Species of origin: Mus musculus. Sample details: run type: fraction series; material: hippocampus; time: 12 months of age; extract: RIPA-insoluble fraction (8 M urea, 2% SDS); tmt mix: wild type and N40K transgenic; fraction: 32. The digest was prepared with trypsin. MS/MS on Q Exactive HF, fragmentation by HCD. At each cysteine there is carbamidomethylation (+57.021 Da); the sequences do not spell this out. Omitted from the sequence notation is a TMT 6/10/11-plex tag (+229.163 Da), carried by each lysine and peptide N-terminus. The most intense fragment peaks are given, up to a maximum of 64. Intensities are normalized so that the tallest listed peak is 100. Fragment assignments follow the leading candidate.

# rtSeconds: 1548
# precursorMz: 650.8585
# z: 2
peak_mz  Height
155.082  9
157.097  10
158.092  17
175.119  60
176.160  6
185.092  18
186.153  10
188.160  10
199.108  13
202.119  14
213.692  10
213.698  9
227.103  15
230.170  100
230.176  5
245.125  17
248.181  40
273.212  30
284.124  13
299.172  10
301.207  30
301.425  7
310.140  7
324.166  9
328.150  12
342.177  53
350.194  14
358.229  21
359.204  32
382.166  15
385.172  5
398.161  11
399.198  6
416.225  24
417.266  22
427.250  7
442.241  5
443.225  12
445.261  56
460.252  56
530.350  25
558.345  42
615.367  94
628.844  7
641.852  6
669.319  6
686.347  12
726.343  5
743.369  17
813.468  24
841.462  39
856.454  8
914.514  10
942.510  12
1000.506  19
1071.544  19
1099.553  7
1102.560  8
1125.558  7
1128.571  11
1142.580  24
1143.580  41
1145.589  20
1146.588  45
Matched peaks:
- 230.170: whole tag
- 615.367: b5
- 175.119: y1
- 445.261: b3
- 460.252: y4
- 342.177: y3-NH3
- 558.345: b4
- 841.462: b7
- 359.204: y3
- 273.212: a1
- 301.207: b1
- 530.350: a4
- 813.468: a7
- 417.266: a3
- 358.229: b2
- 1000.506: y10
- 185.092: int PS
- 245.125: y2-NH3
- 743.369: y7
- 158.092: y1-NH3
- 227.103: int PE
- 199.108: int TP
- 284.124: int GPE
- 942.510: b8
- 443.225: y4-NH3
- 686.347: y6
- 328.150: int PET
- 914.514: a8
- 157.097: int PS-CO
- 155.082: int GP
- 856.454: y8
- 310.140: int PET-H2O
- 427.250: b3-H2O
- 641.852: precursor-H2O++
- 669.319: y6-NH3
- 442.241: y4-H2O
- 385.172: int GPET
- 726.343: y7-NH3
First choice: AGSLGPETPSR (high)
Mods: only the fixed ones
Formula: C52[13C]4H94N15[15N]O19
Precursor error: +3.0 ppm
Explained intensity: 71%
Bond coverage: 8 of 10
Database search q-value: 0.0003